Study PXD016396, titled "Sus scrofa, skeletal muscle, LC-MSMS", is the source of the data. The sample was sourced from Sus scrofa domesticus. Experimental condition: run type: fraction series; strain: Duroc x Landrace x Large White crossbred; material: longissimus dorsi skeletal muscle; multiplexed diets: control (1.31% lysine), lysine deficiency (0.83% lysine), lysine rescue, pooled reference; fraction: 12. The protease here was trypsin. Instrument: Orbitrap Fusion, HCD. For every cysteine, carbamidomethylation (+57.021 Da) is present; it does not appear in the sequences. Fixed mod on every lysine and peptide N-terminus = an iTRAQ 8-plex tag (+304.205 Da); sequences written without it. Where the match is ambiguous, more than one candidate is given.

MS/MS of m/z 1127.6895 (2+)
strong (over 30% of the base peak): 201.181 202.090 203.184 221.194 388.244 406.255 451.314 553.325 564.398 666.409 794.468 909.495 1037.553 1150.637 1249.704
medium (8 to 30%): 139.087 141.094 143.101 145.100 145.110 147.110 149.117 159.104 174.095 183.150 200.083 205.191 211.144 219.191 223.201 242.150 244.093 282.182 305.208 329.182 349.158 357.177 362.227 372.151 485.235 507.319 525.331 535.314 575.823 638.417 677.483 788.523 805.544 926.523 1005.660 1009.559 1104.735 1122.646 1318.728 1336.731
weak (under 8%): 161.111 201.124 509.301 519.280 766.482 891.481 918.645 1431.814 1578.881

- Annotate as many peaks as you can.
  int(SL): 201.124
int(IQ): 242.150
int(QD): 244.093
int(SLQ): 329.182
int(IQD): 357.177
int(QDQ): 372.151
b1: 406.255
y1: 451.314
int(IQDQ): 485.235
a2: 525.331
b2-H2O: 535.314
b2: 553.325
y2: 564.398
a3: 638.417
b3: 666.409
y3: 677.483
y4-NH3: 788.523
b4: 794.468
y4: 805.544
b5-H2O: 891.481
b5: 909.495
y6: 1005.660
a6: 1009.559
b6: 1037.553
y7: 1104.735
a7: 1122.646
b7: 1150.637
b8: 1249.704
b9-H2O: 1318.728
b9: 1336.731
b10-H2O: 1431.814

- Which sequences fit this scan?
  1. TFIQDQLVSLQILK 99%